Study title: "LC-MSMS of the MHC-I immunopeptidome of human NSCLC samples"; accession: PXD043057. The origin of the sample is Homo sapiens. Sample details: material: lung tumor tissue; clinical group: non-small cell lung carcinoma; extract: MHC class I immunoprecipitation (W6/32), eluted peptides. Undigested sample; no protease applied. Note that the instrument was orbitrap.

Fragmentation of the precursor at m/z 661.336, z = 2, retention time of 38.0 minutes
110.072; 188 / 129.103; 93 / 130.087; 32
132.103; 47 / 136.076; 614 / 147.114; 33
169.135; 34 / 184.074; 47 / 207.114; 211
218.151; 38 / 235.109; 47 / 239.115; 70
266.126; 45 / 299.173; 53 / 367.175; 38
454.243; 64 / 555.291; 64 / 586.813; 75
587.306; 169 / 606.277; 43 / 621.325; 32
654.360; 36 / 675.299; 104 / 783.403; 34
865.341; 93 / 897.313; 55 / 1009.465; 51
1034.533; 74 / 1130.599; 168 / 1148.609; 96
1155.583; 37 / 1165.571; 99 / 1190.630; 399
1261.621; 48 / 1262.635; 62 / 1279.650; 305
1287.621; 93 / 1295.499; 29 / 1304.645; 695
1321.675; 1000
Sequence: RRMQEMIARM - 90%
Molecular formula: C52H96N20O14S3
Theoretical neutral mass: 1320.6577 Da
Bond coverage: 4 of 9
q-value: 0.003
Protein's organism: Homo sapiens
Measured neutral mass: 1320.657 Da
Residues the ladder does not order: M3-E5, M6-R9
Interpreted peaks:
367.175  y6-NH3++
555.291  b4-NH3+
586.813  b9++
621.325  y5+
1009.465  y8+
1155.583  b9-NH3+
1165.571  y9+